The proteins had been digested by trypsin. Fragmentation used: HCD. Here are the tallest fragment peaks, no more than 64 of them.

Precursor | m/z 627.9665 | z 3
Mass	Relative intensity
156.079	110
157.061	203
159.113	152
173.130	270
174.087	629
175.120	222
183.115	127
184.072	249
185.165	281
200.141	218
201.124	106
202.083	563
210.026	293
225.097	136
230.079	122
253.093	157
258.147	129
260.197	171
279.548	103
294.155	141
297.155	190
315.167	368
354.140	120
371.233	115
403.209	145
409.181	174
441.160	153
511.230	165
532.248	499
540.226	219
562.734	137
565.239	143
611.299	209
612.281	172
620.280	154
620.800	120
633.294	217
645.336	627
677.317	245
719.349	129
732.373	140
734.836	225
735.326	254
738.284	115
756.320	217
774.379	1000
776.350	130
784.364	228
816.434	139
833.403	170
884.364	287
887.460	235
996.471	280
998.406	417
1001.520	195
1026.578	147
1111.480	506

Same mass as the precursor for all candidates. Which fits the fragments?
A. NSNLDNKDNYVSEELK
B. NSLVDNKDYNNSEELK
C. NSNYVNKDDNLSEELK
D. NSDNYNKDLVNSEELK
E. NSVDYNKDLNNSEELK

Chosen: B (NSLVDNKDYNNSEELK). b and y ions with a match: 2 for A, 10 for B, 2 for C, 3 for D and 4 for E.

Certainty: 99%
Ion assignments: a2 174.087; b2-H2O 184.072; b2 202.083; y2 260.197; y5-H2O²⁺ 294.155; b3-H2O 297.155; b3 315.167; y3-H2O 371.233; y10-H2O²⁺ 611.299; y11²⁺ 677.317; y6 719.349; y12²⁺ 734.836; y13²⁺ 784.364; y7 833.403; y8 996.471; y9 1111.480
Probably co-isolated: MGHDVSEQNIEIENNR (3+, m/z 628.95): y1 175.120; y4 532.248; b5 540.226; y5 645.336; y6 774.379; b8 884.364; y7 887.460; b9 998.406